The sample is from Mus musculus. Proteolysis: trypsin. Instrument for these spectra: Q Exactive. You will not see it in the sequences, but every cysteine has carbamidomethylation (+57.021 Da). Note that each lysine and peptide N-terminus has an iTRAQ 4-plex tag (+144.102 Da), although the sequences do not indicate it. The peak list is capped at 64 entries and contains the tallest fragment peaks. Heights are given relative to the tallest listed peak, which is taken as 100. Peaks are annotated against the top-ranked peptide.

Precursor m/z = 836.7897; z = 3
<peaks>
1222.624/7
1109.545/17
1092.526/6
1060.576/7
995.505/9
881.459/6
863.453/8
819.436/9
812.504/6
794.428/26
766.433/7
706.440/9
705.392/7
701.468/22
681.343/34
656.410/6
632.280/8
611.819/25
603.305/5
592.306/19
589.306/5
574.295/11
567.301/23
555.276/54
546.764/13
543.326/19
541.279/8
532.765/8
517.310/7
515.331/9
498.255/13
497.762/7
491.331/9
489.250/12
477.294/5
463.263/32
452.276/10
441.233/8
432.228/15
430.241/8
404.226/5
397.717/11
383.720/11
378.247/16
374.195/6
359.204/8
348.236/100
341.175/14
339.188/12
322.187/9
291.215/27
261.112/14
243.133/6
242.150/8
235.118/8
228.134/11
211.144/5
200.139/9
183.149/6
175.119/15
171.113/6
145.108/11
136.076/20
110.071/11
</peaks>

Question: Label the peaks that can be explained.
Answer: y2 (348.236) | b9++ (555.276) | b5 (681.343) | y3 (463.263) | y1 (291.215) | b6 (794.428) | b10++ (611.819) | b4 (567.301) | y4 (592.306) | b9 (1109.545) | b7-H2O++ (432.228) | b5++ (341.175) | b9-NH3++ (546.764) | b8++ (498.255) | b2 (339.188) | b8-H2O++ (489.250) | internal-NI (228.134) | Imm-H (110.071) | y4-H2O (574.295) | tag ion (145.108) | b6++ (397.717) | b3 (452.276) | y6 (819.436) | b8 (995.505) | internal-NI-CO (200.139) | b7-H2O (863.453) | b7++ (441.233) | internal-IGA (242.150) | a6 (766.433) | y5 (705.392) | y9 (1060.576) | b10 (1222.624) | b7 (881.459) | internal-IG (171.113) | internal-IE (243.133) | b9-NH3 (1092.526) | b10-NH3++ (603.305)

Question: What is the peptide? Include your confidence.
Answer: GHLDNISNNLLIGAINIEN(deam)GK (confidence 0.99)

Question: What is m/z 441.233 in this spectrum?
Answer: At m/z 441.233: b7++, corresponding to the first 7 residues (GHLDNIS), charge 2+.

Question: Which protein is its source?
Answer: Aconitate hydratase, mitochondrial (Aco2, Q99KI0), residues 608 to 628.

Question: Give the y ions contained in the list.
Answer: y1, y2, y3, y4, y5, y6 and y9.

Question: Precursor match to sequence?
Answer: The theoretical value, m/z 836.7935, yields a relative error of -4.6 ppm.